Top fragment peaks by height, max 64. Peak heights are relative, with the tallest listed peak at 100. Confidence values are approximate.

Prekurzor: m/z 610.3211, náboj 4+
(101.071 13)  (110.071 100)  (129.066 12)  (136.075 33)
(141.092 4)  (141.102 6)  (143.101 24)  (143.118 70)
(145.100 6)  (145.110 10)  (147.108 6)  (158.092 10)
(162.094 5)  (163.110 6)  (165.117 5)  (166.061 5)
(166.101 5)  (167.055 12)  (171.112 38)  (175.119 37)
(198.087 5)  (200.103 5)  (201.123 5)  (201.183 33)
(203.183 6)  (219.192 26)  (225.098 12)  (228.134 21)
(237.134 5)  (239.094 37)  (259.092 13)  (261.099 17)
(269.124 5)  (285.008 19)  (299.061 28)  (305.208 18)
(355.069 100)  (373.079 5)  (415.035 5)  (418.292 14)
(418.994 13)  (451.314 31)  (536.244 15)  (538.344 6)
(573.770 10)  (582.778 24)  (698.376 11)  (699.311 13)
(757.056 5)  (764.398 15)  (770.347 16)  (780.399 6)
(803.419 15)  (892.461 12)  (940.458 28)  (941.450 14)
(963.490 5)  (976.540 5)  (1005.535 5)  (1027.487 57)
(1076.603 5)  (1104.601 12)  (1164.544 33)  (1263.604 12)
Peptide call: VAGASEK[+304.2054]DIVHSGLAYTMER
Reliability: very strong, 99%
Elemental formula: C98[13C]7H172N29[15N]O34S
Calculated mass: 2437.2578 Da
Mass error: -1.0 ppm
Share of listed intensity explained: 50%
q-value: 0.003
Protein: Glutamate dehydrogenase (GDH1b, A0A8K2AH81)
Protein positions: 421-440
Measured neutral mass: 2437.255 Da
Residues the ladder does not order: A4-I9, G13-L14, T17-E19
Assignments: 110.071: immonium H, 143.118: a2, 1027.487: y9, 171.112: b2, 175.119: y1, 1164.544: y10, 136.075: immonium Y, 940.458: y8, 582.778: y10^2, 228.134: b3, 770.347: y6, 536.244: y4, 699.311: y5, 101.071: internal AG-CO, 225.098: internal HS, 1263.604: y11, 129.066: internal AG, 158.092: y1-NH3, 573.770: y10-H2O^2, 780.399: y19^3, 200.103: internal AGA, 237.134: internal VH

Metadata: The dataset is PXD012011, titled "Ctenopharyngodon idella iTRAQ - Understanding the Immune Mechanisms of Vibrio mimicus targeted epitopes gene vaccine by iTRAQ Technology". The analysed material came from Ctenopharyngodon idella. Enzyme used for proteolysis: trypsin. Instrument: Q Exactive.